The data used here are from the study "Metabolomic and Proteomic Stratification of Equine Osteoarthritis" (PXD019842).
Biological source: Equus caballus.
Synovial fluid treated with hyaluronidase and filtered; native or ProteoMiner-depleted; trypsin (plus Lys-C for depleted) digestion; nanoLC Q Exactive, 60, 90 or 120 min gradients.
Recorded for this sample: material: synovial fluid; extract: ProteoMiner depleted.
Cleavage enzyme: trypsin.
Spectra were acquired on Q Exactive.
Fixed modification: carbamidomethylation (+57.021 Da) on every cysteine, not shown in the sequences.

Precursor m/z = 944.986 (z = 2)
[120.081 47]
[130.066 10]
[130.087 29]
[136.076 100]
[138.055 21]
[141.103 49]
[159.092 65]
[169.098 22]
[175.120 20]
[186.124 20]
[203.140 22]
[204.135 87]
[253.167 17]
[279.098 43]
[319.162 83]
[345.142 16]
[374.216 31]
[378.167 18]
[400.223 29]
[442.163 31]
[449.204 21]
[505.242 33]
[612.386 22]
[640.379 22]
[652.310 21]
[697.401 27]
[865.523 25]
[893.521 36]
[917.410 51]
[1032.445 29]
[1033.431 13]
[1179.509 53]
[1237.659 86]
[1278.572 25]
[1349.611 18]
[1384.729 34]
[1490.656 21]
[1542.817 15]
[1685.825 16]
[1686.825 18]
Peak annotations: -
Interpretation: none found